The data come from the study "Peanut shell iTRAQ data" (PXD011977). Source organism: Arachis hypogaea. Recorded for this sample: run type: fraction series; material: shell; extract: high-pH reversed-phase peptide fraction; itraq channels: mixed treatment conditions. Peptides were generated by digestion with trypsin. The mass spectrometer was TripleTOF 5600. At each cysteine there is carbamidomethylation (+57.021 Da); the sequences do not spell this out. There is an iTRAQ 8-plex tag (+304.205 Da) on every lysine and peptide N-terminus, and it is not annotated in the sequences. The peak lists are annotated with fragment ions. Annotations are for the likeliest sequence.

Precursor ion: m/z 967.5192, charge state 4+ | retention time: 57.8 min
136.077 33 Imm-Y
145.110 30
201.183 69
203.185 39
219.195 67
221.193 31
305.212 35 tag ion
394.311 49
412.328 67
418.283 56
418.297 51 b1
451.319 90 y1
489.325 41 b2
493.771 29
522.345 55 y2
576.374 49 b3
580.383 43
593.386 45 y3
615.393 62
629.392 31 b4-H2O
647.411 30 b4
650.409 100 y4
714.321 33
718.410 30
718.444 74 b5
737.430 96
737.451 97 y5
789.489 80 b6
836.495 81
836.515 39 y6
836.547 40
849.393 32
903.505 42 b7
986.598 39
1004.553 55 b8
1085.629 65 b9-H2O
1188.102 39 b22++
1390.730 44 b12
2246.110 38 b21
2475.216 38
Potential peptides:
  LASAAANTVTDAAEAVGHAGYEVGADASGVVSGAAK, probability 90%
Mods: only the fixed ones; Elemental formula: C151[13C]14H268N46[15N]2O58; Calculated monoisotopic mass: 3865.9907 Da; Precursor mass error: +14.7 ppm; Intensity explained: 55%; Neutral mass: 3866.048 Da; Residues the ladder does not order: V9-A12, A13-Y21, V23-V30